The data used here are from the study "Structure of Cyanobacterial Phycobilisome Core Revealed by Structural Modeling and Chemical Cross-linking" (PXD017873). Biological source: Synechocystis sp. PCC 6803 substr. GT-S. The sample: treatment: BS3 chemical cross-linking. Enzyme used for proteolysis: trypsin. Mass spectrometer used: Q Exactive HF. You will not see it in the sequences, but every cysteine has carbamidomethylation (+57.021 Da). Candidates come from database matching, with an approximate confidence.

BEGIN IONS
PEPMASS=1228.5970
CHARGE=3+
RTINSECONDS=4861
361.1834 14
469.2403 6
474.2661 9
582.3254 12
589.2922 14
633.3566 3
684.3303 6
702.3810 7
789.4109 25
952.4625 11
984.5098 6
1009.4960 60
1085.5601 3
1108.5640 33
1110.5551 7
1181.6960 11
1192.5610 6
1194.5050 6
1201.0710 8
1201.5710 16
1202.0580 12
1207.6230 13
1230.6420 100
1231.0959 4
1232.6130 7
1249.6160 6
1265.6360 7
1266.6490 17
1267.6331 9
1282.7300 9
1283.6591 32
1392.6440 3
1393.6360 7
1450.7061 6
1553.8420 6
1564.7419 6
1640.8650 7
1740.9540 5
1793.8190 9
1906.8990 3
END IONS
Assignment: TGNLTIGANLDNVPFSYINDNNEVVGYSIDIADR [high]
Modifications: none
Elemental formula: C160H247N43O57
Monoisotopic mass: 3682.7751 Da
Precursor error: -1.6 ppm
Backbone bonds with an ion: 14 of 33
Protein: Sll1762 protein (sll1762, P73643)
Assigned peaks: 361.1834 (y3), 469.2403 (b5-H2O), 474.2661 (y4), 582.3254 (b6-H2O), 589.2922 (y5), 702.3810 (y6), 789.4109 (y7), 952.4625 (y8), 1009.4960 (y9), 1108.5640 (y10), 1192.5610 (y21-NH3^2), 1201.0710 (y21^2), 1201.5710 (y21^2 iso1), 1207.6230 (y11), 1265.6360 (b13-H2O), 1266.6490 (b13-NH3), 1283.6591 (b13), 1450.7061 (y13), 1564.7419 (y14), 1793.8190 (y16), 1906.8990 (y17)